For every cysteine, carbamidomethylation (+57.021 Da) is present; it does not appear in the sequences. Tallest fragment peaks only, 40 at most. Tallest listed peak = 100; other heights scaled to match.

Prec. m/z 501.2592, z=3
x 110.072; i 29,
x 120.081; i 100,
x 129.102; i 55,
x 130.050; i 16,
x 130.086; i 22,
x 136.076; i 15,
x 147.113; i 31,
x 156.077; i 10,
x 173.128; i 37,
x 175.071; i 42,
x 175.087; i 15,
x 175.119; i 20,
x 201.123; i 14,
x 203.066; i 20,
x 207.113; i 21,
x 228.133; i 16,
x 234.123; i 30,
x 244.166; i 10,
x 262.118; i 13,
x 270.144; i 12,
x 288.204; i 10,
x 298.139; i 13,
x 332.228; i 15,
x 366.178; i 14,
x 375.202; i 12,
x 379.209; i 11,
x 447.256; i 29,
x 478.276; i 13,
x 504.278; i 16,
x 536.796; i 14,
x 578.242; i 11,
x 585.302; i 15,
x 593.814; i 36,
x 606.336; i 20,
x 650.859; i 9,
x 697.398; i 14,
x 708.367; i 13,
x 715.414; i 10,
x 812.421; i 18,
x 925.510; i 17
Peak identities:
y1 +K 147.113
y3 +GK 332.228
y4 +N(+0.98) 447.256
y6 +HI 697.398
y7 +D 812.421
y8 +L 925.510
y9(2+) +F 536.796
y10(2+) +N 593.814
b2 +DS 203.066
y1-H2O 129.102
y1-NH3 130.086
y10-NH3(2+) 585.302
b3-H2O 298.139
a2 175.071
SI-CO internal 173.128
SI internal 201.123
IN internal 228.133
NF-CO internal 234.123
NF internal 262.118
LDH internal 366.178
INF internal 375.202
Imm-H 110.072
Imm-F 120.081
Assignment: DSINFLDHIN(+0.98)GKK [0.99]
Modified residues: deamidation on N10
Chemical formula: C66H104N18O22
Monoisotopic mass: 1500.7573 Da
Precursor error: -1.0 ppm
Matched intensity: 72%
Source protein: Zinc finger matrin-type protein 2 (ZMAT2, Q96NC0)
Location: 91-103
Species: Homo sapiens
Order not fixed by the main ion series: D1-S2, H8-I9, G11-K12

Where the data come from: Sampled organism(s): Homo sapiens. Experimental condition: method: label-free. Protease: trypsin. Fragmentation: HCD.